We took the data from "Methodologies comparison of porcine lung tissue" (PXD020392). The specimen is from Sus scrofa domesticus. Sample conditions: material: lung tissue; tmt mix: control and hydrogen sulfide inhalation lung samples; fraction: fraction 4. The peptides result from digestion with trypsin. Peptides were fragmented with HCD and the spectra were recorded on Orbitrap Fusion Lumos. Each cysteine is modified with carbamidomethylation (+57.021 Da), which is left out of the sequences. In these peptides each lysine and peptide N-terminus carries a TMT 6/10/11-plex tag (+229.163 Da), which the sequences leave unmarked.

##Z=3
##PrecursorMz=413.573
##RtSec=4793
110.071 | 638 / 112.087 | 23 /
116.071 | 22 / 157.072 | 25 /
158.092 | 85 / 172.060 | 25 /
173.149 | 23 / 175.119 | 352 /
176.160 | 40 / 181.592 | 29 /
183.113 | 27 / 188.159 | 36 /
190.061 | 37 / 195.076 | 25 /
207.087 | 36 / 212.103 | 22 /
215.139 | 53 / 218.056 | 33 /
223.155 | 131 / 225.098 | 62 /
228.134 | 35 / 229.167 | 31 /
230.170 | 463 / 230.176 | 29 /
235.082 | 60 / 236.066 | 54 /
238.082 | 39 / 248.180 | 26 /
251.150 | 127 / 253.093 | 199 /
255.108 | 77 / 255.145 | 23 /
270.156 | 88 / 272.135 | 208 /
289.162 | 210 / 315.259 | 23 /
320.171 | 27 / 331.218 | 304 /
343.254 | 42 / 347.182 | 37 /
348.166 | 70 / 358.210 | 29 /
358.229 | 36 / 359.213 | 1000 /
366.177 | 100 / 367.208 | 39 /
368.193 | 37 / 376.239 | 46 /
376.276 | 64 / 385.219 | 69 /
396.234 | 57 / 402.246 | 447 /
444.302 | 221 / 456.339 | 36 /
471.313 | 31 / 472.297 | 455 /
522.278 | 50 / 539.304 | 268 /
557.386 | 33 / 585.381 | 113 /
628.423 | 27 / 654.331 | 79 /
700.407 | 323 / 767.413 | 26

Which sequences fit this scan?
1. EILDHLNR | 0.99

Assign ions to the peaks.
imm. H: 110.071
imm. R-NH3: 112.087
y(1)-NH3: 158.092
y(1): 175.119
internal-HL-CO: 223.155
internal-DH-CO: 225.098
internal-LN: 228.134
whole tag: 230.170
internal-HL: 251.150
internal-DH: 253.093
y(4)++: 270.156
y(2)-NH3: 272.135
y(2): 289.162
a(1): 331.218
b(1): 359.213
internal-LDH: 366.177
y(3)-NH3: 385.219
y(3): 402.246
a(2): 444.302
b(2): 472.297
y(4)-NH3: 522.278
y(4): 539.304
a(3): 557.386
b(3): 585.381
y(5): 654.331
b(4): 700.407
y(6): 767.413